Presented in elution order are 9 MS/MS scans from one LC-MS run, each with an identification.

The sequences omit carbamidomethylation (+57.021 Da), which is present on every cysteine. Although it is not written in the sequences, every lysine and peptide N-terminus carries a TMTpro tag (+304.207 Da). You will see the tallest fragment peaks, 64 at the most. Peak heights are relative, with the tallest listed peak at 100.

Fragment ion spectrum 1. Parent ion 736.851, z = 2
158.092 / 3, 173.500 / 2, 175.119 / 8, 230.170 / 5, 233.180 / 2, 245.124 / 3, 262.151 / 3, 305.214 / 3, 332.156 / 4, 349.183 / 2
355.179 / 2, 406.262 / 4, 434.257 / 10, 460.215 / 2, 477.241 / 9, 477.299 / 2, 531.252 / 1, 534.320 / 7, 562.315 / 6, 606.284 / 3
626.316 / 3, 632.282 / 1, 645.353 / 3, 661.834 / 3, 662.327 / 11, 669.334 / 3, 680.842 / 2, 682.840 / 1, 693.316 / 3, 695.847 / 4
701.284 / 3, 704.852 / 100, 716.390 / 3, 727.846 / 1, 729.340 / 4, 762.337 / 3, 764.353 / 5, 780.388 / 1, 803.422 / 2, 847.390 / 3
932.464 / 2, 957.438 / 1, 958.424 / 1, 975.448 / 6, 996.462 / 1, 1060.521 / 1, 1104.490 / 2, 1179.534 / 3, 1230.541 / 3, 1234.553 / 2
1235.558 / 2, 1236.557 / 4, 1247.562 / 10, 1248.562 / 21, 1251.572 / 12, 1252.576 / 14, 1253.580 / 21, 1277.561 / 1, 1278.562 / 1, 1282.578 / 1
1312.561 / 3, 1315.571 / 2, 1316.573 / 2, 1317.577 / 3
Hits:
- EQM(ox)ASEQSSR 0.99
Molecular formula: C51[13C]7H98N16[15N]2O24S
Fragment annotation:
158.092 / 3 (y1-NH3+), 173.500 / 2 (?), 175.119 / 8 (y1+), 230.170 / 5 (?), 233.180 / 2 (?), 245.124 / 3 (y2-NH3+), 262.151 / 3 (y2+), 305.214 / 3 (cleaved tag), 332.156 / 4 (y3-NH3+), 349.183 / 2 (y3+)
355.179 / 2 (?), 406.262 / 4 (a1+), 434.257 / 10 (b1+), 460.215 / 2 (y4-NH3+), 477.241 / 9 (y4+), 477.299 / 2 (?), 531.252 / 1 (?), 534.320 / 7 (a2+), 562.315 / 6 (b2+), 606.284 / 3 (y5+)
626.316 / 3 (?), 632.282 / 1 (?), 645.353 / 3 (b3-CH4SO+), 661.834 / 3 (?), 662.327 / 11 (?), 669.334 / 3 (?), 680.842 / 2 (?), 682.840 / 1 (?), 693.316 / 3 (y6+), 695.847 / 4 (?)
701.284 / 3 (?), 704.852 / 100 (precursor-CH4SO++), 716.390 / 3 (b4-CH4SO+), 727.846 / 1 (precursor-H2O++), 729.340 / 4 (?), 762.337 / 3 (?), 764.353 / 5 (y7+), 780.388 / 1 (b4+), 803.422 / 2 (b5-CH4SO+), 847.390 / 3 (y8-CH4SO+)
932.464 / 2 (b6-CH4SO+), 957.438 / 1 (?), 958.424 / 1 (?), 975.448 / 6 (y9-CH4SO+), 996.462 / 1 (b6+), 1060.521 / 1 (b7-CH4SO+), 1104.490 / 2 (?), 1179.534 / 3 (?), 1230.541 / 3 (?), 1234.553 / 2 (?)
1235.558 / 2 (?), 1236.557 / 4 (?), 1247.562 / 10 (?), 1248.562 / 21 (?), 1251.572 / 12 (?), 1252.576 / 14 (?), 1253.580 / 21 (?), 1277.561 / 1 (?), 1278.562 / 1 (?), 1282.578 / 1 (?)
1312.561 / 3 (?), 1315.571 / 2 (?), 1316.573 / 2 (?), 1317.577 / 3 (?)

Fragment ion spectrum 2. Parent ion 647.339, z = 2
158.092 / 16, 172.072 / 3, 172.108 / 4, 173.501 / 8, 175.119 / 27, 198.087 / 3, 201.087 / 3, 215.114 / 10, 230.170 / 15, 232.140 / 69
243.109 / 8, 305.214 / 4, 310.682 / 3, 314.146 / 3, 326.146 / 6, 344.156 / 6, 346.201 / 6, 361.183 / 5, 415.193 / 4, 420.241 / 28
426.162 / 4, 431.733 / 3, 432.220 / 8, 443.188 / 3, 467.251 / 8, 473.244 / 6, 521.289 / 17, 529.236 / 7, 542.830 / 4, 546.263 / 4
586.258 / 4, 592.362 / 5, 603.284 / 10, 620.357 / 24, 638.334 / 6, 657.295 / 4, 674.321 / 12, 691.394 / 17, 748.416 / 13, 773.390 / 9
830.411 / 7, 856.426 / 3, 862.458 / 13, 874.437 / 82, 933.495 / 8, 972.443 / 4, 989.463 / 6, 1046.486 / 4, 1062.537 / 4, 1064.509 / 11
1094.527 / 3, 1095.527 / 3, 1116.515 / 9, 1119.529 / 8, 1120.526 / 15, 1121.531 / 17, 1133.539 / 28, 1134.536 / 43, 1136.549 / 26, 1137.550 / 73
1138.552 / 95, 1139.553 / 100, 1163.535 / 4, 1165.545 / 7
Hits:
- DTVAGNAEGR 0.99
Molecular formula: C46[13C]7H89N15[15N]2O20
Fragment annotation:
158.092 / 16 (y1-NH3+), 172.072 / 3 (internal GN), 172.108 / 4 (?), 173.501 / 8 (?), 175.119 / 27 (y1+), 198.087 / 3 (?), 201.087 / 3 (internal AE), 215.114 / 10 (y2-NH3+), 230.170 / 15 (?), 232.140 / 69 (y2+)
243.109 / 8 (internal AGN), 305.214 / 4 (cleaved tag), 310.682 / 3 (?), 314.146 / 3 (internal AGNA), 326.146 / 6 (?), 344.156 / 6 (y3-NH3+), 346.201 / 6 (?), 361.183 / 5 (y3+), 415.193 / 4 (y4-NH3+), 420.241 / 28 (b1+)
426.162 / 4 (?), 431.733 / 3 (?), 432.220 / 8 (y4+), 443.188 / 3 (?), 467.251 / 8 (?), 473.244 / 6 (?), 521.289 / 17 (b2+), 529.236 / 7 (y5-NH3+), 542.830 / 4 (?), 546.263 / 4 (y5+)
586.258 / 4 (y6-NH3+), 592.362 / 5 (a3+), 603.284 / 10 (y6+), 620.357 / 24 (b3+), 638.334 / 6 (precursor-H2O++), 657.295 / 4 (y7-NH3+), 674.321 / 12 (y7+), 691.394 / 17 (b4+), 748.416 / 13 (b5+), 773.390 / 9 (y8+)
830.411 / 7 (?), 856.426 / 3 (y9-H2O+), 862.458 / 13 (b6+), 874.437 / 82 (y9+), 933.495 / 8 (b7+), 972.443 / 4 (?), 989.463 / 6 (?), 1046.486 / 4 (?), 1062.537 / 4 (b8+), 1064.509 / 11 (?)
1094.527 / 3 (?), 1095.527 / 3 (?), 1116.515 / 9 (?), 1119.529 / 8 (?), 1120.526 / 15 (?), 1121.531 / 17 (?), 1133.539 / 28 (?), 1134.536 / 43 (?), 1136.549 / 26 (?), 1137.550 / 73 (?)
1138.552 / 95 (?), 1139.553 / 100 (?), 1163.535 / 4 (?), 1165.545 / 7 (?)

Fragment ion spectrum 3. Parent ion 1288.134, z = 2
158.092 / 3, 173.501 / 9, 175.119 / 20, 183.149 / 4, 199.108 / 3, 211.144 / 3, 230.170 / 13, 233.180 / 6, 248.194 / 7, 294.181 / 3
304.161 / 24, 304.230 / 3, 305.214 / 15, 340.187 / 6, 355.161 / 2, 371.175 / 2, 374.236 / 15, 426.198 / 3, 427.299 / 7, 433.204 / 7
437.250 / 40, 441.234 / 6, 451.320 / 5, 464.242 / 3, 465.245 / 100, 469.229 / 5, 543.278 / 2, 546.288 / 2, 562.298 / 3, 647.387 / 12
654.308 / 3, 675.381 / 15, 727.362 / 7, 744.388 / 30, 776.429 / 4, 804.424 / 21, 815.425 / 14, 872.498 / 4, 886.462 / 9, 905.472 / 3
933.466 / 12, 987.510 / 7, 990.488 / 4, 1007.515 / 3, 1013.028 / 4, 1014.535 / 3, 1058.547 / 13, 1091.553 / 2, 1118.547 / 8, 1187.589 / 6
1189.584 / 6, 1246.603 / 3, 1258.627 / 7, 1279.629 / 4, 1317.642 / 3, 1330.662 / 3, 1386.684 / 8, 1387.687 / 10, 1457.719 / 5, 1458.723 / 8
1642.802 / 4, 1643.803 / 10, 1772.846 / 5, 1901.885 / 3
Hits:
- CPLEEGQAGAAEATAAPTLEER 0.99
Molecular formula: C101[13C]7H176N28[15N]2O40S
Fragment annotation:
158.092 / 3 (y1-NH3+), 173.501 / 9 (?), 175.119 / 20 (y1+), 183.149 / 4 (internal PL-CO), 199.108 / 3 (internal PT), 211.144 / 3 (internal PL), 230.170 / 13 (?), 233.180 / 6 (?), 248.194 / 7 (?), 294.181 / 3 (?)
304.161 / 24 (y2+), 304.230 / 3 (?), 305.214 / 15 (cleaved tag), 340.187 / 6 (internal PLE), 355.161 / 2 (?), 371.175 / 2 (?), 374.236 / 15 (?), 426.198 / 3 (?), 427.299 / 7 (?), 433.204 / 7 (y3+)
437.250 / 40 (a1+), 441.234 / 6 (internal PTLE), 451.320 / 5 (?), 464.242 / 3 (?), 465.245 / 100 (b1+), 469.229 / 5 (internal PLEE), 543.278 / 2 (?), 546.288 / 2 (y4+), 562.298 / 3 (b2+), 647.387 / 12 (a3+)
654.308 / 3 (internal PLEEGQ), 675.381 / 15 (b3+), 727.362 / 7 (y6-NH3+), 744.388 / 30 (y6+), 776.429 / 4 (a4+), 804.424 / 21 (b4+), 815.425 / 14 (y7+), 872.498 / 4 (?), 886.462 / 9 (y8+), 905.472 / 3 (a5+)
933.466 / 12 (b5+), 987.510 / 7 (y9+), 990.488 / 4 (b6+), 1007.515 / 3 (?), 1013.028 / 4 (?), 1014.535 / 3 (?), 1058.547 / 13 (y10+), 1091.553 / 2 (?), 1118.547 / 8 (b7+), 1187.589 / 6 (y11+)
1189.584 / 6 (b8+), 1246.603 / 3 (b9+), 1258.627 / 7 (y12+), 1279.629 / 4 (precursor-NH3++), 1317.642 / 3 (b10+), 1330.662 / 3 (?), 1386.684 / 8 (y14+), 1387.687 / 10 (y14+ M+1), 1457.719 / 5 (y15+), 1458.723 / 8 (y15+ M+1)
1642.802 / 4 (y17+), 1643.803 / 10 (?), 1772.846 / 5 (?), 1901.885 / 3 (?)

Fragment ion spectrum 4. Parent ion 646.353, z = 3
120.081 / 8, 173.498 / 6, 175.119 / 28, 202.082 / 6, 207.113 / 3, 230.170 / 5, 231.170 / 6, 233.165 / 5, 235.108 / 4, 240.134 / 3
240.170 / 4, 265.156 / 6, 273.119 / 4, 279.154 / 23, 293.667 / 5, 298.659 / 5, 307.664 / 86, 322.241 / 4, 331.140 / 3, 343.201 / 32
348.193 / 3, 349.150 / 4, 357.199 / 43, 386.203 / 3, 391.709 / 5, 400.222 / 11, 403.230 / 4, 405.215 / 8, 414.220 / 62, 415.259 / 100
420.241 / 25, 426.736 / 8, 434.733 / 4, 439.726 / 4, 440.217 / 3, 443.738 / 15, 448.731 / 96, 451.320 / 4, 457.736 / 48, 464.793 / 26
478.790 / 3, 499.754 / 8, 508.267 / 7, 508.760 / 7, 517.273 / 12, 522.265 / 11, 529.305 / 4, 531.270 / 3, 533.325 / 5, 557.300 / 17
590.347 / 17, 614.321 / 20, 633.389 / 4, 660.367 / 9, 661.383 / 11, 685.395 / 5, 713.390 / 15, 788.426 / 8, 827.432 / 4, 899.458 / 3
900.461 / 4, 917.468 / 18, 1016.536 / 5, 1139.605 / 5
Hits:
- DLGAM(ox)IVEQGTVLDR 0.90
Molecular formula: C76[13C]7H142N20[15N]2O28S
Fragment annotation:
120.081 / 8 (?), 173.498 / 6 (?), 175.119 / 28 (y1+), 202.082 / 6 (?), 207.113 / 3 (?), 230.170 / 5 (?), 231.170 / 6 (?), 233.165 / 5 (?), 235.108 / 4 (?), 240.134 / 3 (?)
240.170 / 4 (?), 265.156 / 6 (?), 273.119 / 4 (y2-NH3+), 279.154 / 23 (?), 293.667 / 5 (?), 298.659 / 5 (?), 307.664 / 86 (?), 322.241 / 4 (?), 331.140 / 3 (?), 343.201 / 32 (?)
348.193 / 3 (?), 349.150 / 4 (?), 357.199 / 43 (?), 386.203 / 3 (y3-NH3+), 391.709 / 5 (?), 400.222 / 11 (?), 403.230 / 4 (y3+), 405.215 / 8 (?), 414.220 / 62 (?), 415.259 / 100 (?)
420.241 / 25 (b1+), 426.736 / 8 (?), 434.733 / 4 (?), 439.726 / 4 (?), 440.217 / 3 (?), 443.738 / 15 (?), 448.731 / 96 (?), 451.320 / 4 (?), 457.736 / 48 (?), 464.793 / 26 (?)
478.790 / 3 (?), 499.754 / 8 (?), 508.267 / 7 (?), 508.760 / 7 (?), 517.273 / 12 (?), 522.265 / 11 (?), 529.305 / 4 (?), 531.270 / 3 (?), 533.325 / 5 (b2+), 557.300 / 17 (?)
590.347 / 17 (b3+), 614.321 / 20 (?), 633.389 / 4 (a4+), 660.367 / 9 (y6+), 661.383 / 11 (b4+), 685.395 / 5 (?), 713.390 / 15 (?), 788.426 / 8 (y7+), 827.432 / 4 (?), 899.458 / 3 (y8-H2O+)
900.461 / 4 (?), 917.468 / 18 (y8+), 1016.536 / 5 (y9+), 1139.605 / 5 (?)

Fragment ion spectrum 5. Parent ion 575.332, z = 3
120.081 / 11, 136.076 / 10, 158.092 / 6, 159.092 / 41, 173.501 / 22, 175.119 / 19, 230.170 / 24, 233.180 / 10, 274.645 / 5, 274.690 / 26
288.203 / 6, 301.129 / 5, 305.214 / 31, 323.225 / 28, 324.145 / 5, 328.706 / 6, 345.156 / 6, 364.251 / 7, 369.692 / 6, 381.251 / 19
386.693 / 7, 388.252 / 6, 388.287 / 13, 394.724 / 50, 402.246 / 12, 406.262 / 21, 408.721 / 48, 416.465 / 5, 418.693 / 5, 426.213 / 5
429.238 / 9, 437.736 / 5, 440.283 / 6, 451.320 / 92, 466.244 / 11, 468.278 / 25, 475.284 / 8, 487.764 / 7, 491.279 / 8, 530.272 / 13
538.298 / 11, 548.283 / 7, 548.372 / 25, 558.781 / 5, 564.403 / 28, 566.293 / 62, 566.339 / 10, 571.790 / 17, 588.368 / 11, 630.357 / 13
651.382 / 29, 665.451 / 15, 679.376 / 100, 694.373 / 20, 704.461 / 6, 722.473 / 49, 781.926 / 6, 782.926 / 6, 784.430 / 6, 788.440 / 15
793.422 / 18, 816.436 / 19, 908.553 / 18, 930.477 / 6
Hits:
- TCLHWGTLK 0.99
Molecular formula: C66[13C]14H128N16[15N]4O19S
Fragment annotation:
120.081 / 11 (?), 136.076 / 10 (?), 158.092 / 6 (?), 159.092 / 41 (imm. W), 173.501 / 22 (?), 175.119 / 19 (?), 230.170 / 24 (?), 233.180 / 10 (?), 274.645 / 5 (?), 274.690 / 26 (?)
288.203 / 6 (?), 301.129 / 5 (?), 305.214 / 31 (cleaved tag), 323.225 / 28 (?), 324.145 / 5 (internal HW), 328.706 / 6 (?), 345.156 / 6 (internal WGT), 364.251 / 7 (?), 369.692 / 6 (?), 381.251 / 19 (?)
386.693 / 7 (?), 388.252 / 6 (?), 388.287 / 13 (?), 394.724 / 50 (?), 402.246 / 12 (?), 406.262 / 21 (b1+), 408.721 / 48 (b4++), 416.465 / 5 (?), 418.693 / 5 (?), 426.213 / 5 (?)
429.238 / 9 (?), 437.736 / 5 (?), 440.283 / 6 (?), 451.320 / 92 (y1+), 466.244 / 11 (?), 468.278 / 25 (?), 475.284 / 8 (?), 487.764 / 7 (?), 491.279 / 8 (?), 530.272 / 13 (b6++)
538.298 / 11 (a2+), 548.283 / 7 (b2-H2O+), 548.372 / 25 (?), 558.781 / 5 (?), 564.403 / 28 (y2+), 566.293 / 62 (b2+), 566.339 / 10 (?), 571.790 / 17 (b7-H2O++), 588.368 / 11 (?), 630.357 / 13 (?)
651.382 / 29 (a3+), 665.451 / 15 (y3+), 679.376 / 100 (b3+), 694.373 / 20 (?), 704.461 / 6 (y4-H2O+), 722.473 / 49 (y4+), 781.926 / 6 (?), 782.926 / 6 (?), 784.430 / 6 (?), 788.440 / 15 (a4+)
793.422 / 18 (?), 816.436 / 19 (b4+), 908.553 / 18 (y5+), 930.477 / 6 (?)

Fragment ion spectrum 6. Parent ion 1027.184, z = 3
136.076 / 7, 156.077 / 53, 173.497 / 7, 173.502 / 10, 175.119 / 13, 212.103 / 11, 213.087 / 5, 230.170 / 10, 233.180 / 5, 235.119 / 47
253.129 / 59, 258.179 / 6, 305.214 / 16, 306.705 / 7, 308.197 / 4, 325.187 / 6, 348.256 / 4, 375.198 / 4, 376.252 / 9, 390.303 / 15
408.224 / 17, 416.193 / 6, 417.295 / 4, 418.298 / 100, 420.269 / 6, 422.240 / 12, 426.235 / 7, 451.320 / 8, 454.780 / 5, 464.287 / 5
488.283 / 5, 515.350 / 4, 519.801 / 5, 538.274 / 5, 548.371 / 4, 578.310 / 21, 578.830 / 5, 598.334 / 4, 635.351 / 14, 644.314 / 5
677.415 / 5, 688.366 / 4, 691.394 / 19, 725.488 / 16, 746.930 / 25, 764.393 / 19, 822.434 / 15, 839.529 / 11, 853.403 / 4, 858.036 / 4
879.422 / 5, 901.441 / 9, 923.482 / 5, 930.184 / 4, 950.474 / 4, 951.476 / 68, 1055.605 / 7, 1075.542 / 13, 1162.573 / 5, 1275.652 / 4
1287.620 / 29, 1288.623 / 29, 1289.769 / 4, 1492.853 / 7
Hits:
- LPPLNSETGGSSANVPDLM(ox)DEFIAER 0.90
Molecular formula: C126[13C]7H212N32[15N]2O47S
Fragment annotation:
136.076 / 7 (?), 156.077 / 53 (?), 173.497 / 7 (?), 173.502 / 10 (?), 175.119 / 13 (y1+), 212.103 / 11 (?), 213.087 / 5 (?), 230.170 / 10 (?), 233.180 / 5 (?), 235.119 / 47 (?)
253.129 / 59 (?), 258.179 / 6 (?), 305.214 / 16 (cleaved tag), 306.705 / 7 (?), 308.197 / 4 (internal PPL), 325.187 / 6 (internal PLN), 348.256 / 4 (?), 375.198 / 4 (y3+), 376.252 / 9 (?), 390.303 / 15 (a1+)
408.224 / 17 (?), 416.193 / 6 (?), 417.295 / 4 (?), 418.298 / 100 (b1+), 420.269 / 6 (?), 422.240 / 12 (internal PPLN), 426.235 / 7 (?), 451.320 / 8 (?), 454.780 / 5 (?), 464.287 / 5 (?)
488.283 / 5 (y4+), 515.350 / 4 (b2+), 519.801 / 5 (?), 538.274 / 5 (?), 548.371 / 4 (?), 578.310 / 21 (?), 578.830 / 5 (?), 598.334 / 4 (?), 635.351 / 14 (y5+), 644.314 / 5 (?)
677.415 / 5 (?), 688.366 / 4 (?), 691.394 / 19 (?), 725.488 / 16 (b4+), 746.930 / 25 (?), 764.393 / 19 (y6+), 822.434 / 15 (?), 839.529 / 11 (b5+), 853.403 / 4 (?), 858.036 / 4 (?)
879.422 / 5 (y7+), 901.441 / 9 (?), 923.482 / 5 (?), 930.184 / 4 (?), 950.474 / 4 (?), 951.476 / 68 (?), 1055.605 / 7 (b7+), 1075.542 / 13 (y9-CH4SO+), 1162.573 / 5 (?), 1275.652 / 4 (?)
1287.620 / 29 (y11-CH4SO+), 1288.623 / 29 (y11-CH4SO+ M+1), 1289.769 / 4 (?), 1492.853 / 7 (?)

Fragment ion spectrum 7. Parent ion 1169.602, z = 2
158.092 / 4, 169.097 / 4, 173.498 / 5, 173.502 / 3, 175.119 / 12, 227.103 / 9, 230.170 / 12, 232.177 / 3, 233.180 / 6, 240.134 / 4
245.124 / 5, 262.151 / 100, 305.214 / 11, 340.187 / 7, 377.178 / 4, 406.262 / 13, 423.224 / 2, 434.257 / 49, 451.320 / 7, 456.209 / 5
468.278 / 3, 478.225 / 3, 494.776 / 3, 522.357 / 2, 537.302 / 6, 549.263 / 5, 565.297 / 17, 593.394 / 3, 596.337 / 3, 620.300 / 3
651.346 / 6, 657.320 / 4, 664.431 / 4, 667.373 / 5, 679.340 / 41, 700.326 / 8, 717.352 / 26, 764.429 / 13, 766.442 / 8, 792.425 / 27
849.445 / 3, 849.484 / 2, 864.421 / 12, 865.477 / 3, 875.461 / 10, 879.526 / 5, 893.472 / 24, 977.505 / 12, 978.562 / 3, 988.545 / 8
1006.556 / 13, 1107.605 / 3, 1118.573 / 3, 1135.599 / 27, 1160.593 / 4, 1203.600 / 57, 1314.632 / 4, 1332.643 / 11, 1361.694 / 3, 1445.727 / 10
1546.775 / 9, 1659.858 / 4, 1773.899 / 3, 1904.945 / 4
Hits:
- EMNLTLEPEIFPAATDSR 0.99
Molecular formula: C96[13C]7H165N23[15N]2O34S
Fragment annotation:
158.092 / 4 (y1-NH3+), 169.097 / 4 (internal PA), 173.498 / 5 (?), 173.502 / 3 (?), 175.119 / 12 (y1+), 227.103 / 9 (internal EP), 230.170 / 12 (?), 232.177 / 3 (?), 233.180 / 6 (?), 240.134 / 4 (internal PAA)
245.124 / 5 (y2-NH3+), 262.151 / 100 (y2+), 305.214 / 11 (cleaved tag), 340.187 / 7 (internal LEP), 377.178 / 4 (y3+), 406.262 / 13 (a1+), 423.224 / 2 (?), 434.257 / 49 (b1+), 451.320 / 7 (?), 456.209 / 5 (internal PAATD)
468.278 / 3 (?), 478.225 / 3 (y4+), 494.776 / 3 (?), 522.357 / 2 (?), 537.302 / 6 (a2+), 549.263 / 5 (y5+), 565.297 / 17 (b2+), 593.394 / 3 (?), 596.337 / 3 (?), 620.300 / 3 (y6+)
651.346 / 6 (a3+), 657.320 / 4 (?), 664.431 / 4 (?), 667.373 / 5 (?), 679.340 / 41 (b3+), 700.326 / 8 (y7-NH3+), 717.352 / 26 (y7+), 764.429 / 13 (a4+), 766.442 / 8 (?), 792.425 / 27 (b4+)
849.445 / 3 (?), 849.484 / 2 (?), 864.421 / 12 (y8+), 865.477 / 3 (a5+), 875.461 / 10 (b5-H2O+), 879.526 / 5 (?), 893.472 / 24 (b5+), 977.505 / 12 (y9+), 978.562 / 3 (a6+), 988.545 / 8 (b6-H2O+)
1006.556 / 13 (b6+), 1107.605 / 3 (a7+), 1118.573 / 3 (b7-NH3+), 1135.599 / 27 (b7+), 1160.593 / 4 (precursor-H2O++), 1203.600 / 57 (y11+), 1314.632 / 4 (y12-H2O+), 1332.643 / 11 (y12+), 1361.694 / 3 (b9+), 1445.727 / 10 (y13+)
1546.775 / 9 (y14+), 1659.858 / 4 (y15+), 1773.899 / 3 (y16+), 1904.945 / 4 (y17+)

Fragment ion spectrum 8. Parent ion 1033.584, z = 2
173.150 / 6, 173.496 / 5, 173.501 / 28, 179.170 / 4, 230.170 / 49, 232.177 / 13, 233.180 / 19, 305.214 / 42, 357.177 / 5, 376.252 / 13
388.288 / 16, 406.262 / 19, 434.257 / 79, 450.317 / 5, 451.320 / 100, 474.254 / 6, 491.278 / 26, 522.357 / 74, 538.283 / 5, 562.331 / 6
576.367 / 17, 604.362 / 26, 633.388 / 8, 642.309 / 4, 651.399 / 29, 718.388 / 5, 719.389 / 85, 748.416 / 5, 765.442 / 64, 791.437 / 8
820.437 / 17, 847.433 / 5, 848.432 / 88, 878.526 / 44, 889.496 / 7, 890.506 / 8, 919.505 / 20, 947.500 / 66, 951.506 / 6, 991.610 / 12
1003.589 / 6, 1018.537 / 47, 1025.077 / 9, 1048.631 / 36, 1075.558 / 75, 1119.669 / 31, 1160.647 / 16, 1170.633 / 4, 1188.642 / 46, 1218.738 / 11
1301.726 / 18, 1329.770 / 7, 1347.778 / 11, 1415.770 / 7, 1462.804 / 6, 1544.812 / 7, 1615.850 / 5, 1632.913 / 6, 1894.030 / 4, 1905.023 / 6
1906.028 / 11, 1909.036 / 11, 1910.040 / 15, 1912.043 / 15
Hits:
- EGLDEVAGIINEAK 0.99
Molecular formula: C78[13C]14H154N18[15N]4O30
Fragment annotation:
173.150 / 6 (?), 173.496 / 5 (?), 173.501 / 28 (?), 179.170 / 4 (?), 230.170 / 49 (?), 232.177 / 13 (?), 233.180 / 19 (?), 305.214 / 42 (cleaved tag), 357.177 / 5 (internal INE), 376.252 / 13 (?)
388.288 / 16 (?), 406.262 / 19 (a1+), 434.257 / 79 (b1+), 450.317 / 5 (?), 451.320 / 100 (y1+), 474.254 / 6 (?), 491.278 / 26 (b2+), 522.357 / 74 (y2+), 538.283 / 5 (?), 562.331 / 6 (?)
576.367 / 17 (a3+), 604.362 / 26 (b3+), 633.388 / 8 (y3-H2O+), 642.309 / 4 (?), 651.399 / 29 (y3+), 718.388 / 5 (?), 719.389 / 85 (b4+), 748.416 / 5 (y4-NH3+), 765.442 / 64 (y4+), 791.437 / 8 (?)
820.437 / 17 (a5+), 847.433 / 5 (?), 848.432 / 88 (b5+), 878.526 / 44 (y5+), 889.496 / 7 (?), 890.506 / 8 (?), 919.505 / 20 (a6+), 947.500 / 66 (b6+), 951.506 / 6 (?), 991.610 / 12 (y6+)
1003.589 / 6 (?), 1018.537 / 47 (b7+), 1025.077 / 9 (precursor-NH3++), 1048.631 / 36 (y7+), 1075.558 / 75 (b8+), 1119.669 / 31 (y8+), 1160.647 / 16 (a9+), 1170.633 / 4 (b9-H2O+), 1188.642 / 46 (b9+), 1218.738 / 11 (y9+)
1301.726 / 18 (b10+), 1329.770 / 7 (y10-H2O+), 1347.778 / 11 (y10+), 1415.770 / 7 (b11+), 1462.804 / 6 (y11+), 1544.812 / 7 (b12+), 1615.850 / 5 (b13+), 1632.913 / 6 (y13+), 1894.030 / 4 (?), 1905.023 / 6 (?)
1906.028 / 11 (?), 1909.036 / 11 (?), 1910.040 / 15 (?), 1912.043 / 15 (?)
Probable second peptide in the scan: AWTQVLLGQAEDK/2 at m/z 1034.09, with 562.331 is b2+ | 791.437 is b4+ | 890.506 is b5+ | 951.506 is y6+ | 1003.589 is b6+

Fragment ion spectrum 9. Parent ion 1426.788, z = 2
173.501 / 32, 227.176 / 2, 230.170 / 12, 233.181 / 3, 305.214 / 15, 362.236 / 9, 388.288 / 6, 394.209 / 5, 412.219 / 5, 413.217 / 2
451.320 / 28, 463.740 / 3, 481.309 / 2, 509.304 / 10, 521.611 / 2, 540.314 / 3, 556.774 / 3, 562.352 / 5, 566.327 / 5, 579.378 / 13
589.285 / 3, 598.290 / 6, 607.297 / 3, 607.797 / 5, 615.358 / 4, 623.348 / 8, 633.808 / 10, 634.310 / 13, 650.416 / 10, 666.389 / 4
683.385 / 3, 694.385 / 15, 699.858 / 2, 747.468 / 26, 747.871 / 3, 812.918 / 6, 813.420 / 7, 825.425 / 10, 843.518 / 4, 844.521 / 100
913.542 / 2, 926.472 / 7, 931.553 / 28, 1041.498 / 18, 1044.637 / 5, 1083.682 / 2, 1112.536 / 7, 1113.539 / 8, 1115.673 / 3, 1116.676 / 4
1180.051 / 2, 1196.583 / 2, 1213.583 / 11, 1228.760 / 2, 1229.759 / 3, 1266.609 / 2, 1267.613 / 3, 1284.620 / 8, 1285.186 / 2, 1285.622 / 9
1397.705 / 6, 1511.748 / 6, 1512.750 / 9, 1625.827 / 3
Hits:
- GFGGAMTDATALNILALSPPAQK 0.99
Molecular formula: C115[13C]14H212N28[15N]4O37S
Fragment annotation:
173.501 / 32 (?), 227.176 / 2 (internal IL), 230.170 / 12 (?), 233.181 / 3 (?), 305.214 / 15 (cleaved tag), 362.236 / 9 (b1+), 388.288 / 6 (?), 394.209 / 5 (internal PPAQ), 412.219 / 5 (?), 413.217 / 2 (?)
451.320 / 28 (y1+), 463.740 / 3 (?), 481.309 / 2 (a2+), 509.304 / 10 (b2+), 521.611 / 2 (?), 540.314 / 3 (?), 556.774 / 3 (?), 562.352 / 5 (y2-NH3+), 566.327 / 5 (b3+), 579.378 / 13 (y2+)
589.285 / 3 (?), 598.290 / 6 (?), 607.297 / 3 (?), 607.797 / 5 (?), 615.358 / 4 (?), 623.348 / 8 (b4+), 633.808 / 10 (?), 634.310 / 13 (?), 650.416 / 10 (y3+), 666.389 / 4 (a5+)
683.385 / 3 (?), 694.385 / 15 (b5+), 699.858 / 2 (?), 747.468 / 26 (y4+), 747.871 / 3 (?), 812.918 / 6 (?), 813.420 / 7 (?), 825.425 / 10 (b6+), 843.518 / 4 (?), 844.521 / 100 (y5+)
913.542 / 2 (y6-H2O+), 926.472 / 7 (b7+), 931.553 / 28 (y6+), 1041.498 / 18 (b8+), 1044.637 / 5 (y7+), 1083.682 / 2 (?), 1112.536 / 7 (b9+), 1113.539 / 8 (b9+ M+1), 1115.673 / 3 (y8+), 1116.676 / 4 (y8+ M+1)
1180.051 / 2 (?), 1196.583 / 2 (?), 1213.583 / 11 (b10+), 1228.760 / 2 (y9+), 1229.759 / 3 (y9+ M+1), 1266.609 / 2 (b11-H2O+), 1267.613 / 3 (b11-H2O+ M+1), 1284.620 / 8 (b11+), 1285.186 / 2 (?), 1285.622 / 9 (b11+ M+1)
1397.705 / 6 (b12+), 1511.748 / 6 (b13+), 1512.750 / 9 (b13+ M+1), 1625.827 / 3 (?)

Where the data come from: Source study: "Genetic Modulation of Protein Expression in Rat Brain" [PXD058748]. Taxonomy: Rattus norvegicus. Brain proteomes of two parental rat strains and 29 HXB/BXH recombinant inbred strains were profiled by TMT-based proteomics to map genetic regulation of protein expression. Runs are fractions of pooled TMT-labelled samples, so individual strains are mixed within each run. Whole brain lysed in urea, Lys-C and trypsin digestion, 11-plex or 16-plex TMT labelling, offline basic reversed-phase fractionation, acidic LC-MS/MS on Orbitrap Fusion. Recorded for this sample: material: whole brain. Proteins were proteolysed with trypsin. Instrument and fragmentation method: Orbitrap Fusion, HCD.